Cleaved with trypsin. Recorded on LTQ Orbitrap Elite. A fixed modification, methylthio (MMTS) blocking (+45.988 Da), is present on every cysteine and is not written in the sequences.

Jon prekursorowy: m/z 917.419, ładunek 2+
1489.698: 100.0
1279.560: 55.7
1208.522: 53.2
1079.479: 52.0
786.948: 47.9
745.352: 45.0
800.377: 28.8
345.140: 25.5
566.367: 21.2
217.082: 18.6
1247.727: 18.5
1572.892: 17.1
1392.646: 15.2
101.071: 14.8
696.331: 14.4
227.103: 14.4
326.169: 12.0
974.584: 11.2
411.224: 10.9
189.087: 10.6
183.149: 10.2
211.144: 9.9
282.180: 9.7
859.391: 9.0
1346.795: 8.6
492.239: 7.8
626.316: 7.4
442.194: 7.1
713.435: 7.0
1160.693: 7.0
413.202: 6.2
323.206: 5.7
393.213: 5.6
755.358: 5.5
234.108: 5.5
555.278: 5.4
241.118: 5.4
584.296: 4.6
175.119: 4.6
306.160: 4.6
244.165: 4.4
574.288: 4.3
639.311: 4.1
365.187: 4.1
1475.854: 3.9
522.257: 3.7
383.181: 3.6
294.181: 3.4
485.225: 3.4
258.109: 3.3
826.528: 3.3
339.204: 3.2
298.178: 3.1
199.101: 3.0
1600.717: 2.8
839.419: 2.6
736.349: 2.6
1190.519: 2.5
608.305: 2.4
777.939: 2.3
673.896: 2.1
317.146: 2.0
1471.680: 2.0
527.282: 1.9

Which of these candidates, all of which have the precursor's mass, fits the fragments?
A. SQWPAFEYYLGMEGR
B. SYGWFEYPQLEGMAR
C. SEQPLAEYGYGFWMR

Option C, SEQPLAEYGYGFWMR.

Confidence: high, 99%
Ions assigned: imm. Q = 101.07; y(1) = 175.12; PL-CO internal = 183.15; a(2) = 189.09; PL internal = 211.14; b(2) = 217.08; EQ internal = 258.11; PLA internal = 282.18; y(2) = 306.16; a(3) = 317.15; QPL internal = 339.20; b(3) = 345.14; PLAE internal = 411.22; b(4) = 442.19; y(3) = 492.24; a(5) = 527.28; b(5) = 555.28; PLAEY internal = 574.29; b(6)-H2O = 608.31; b(6) = 626.32; y(4) = 639.31; y(5) = 696.33; y(12)-H2O 2+ = 736.35; y(12) 2+ = 745.35; b(7) = 755.36; y(13)-H2O 2+ = 800.38; y(6) = 859.39; y(8) = 1079.48; y(9)-H2O = 1190.52; y(9) = 1208.52; y(10) = 1279.56; y(11) = 1392.65; y(12)-H2O = 1471.68; y(12) = 1489.70; y(13)-NH3 = 1600.72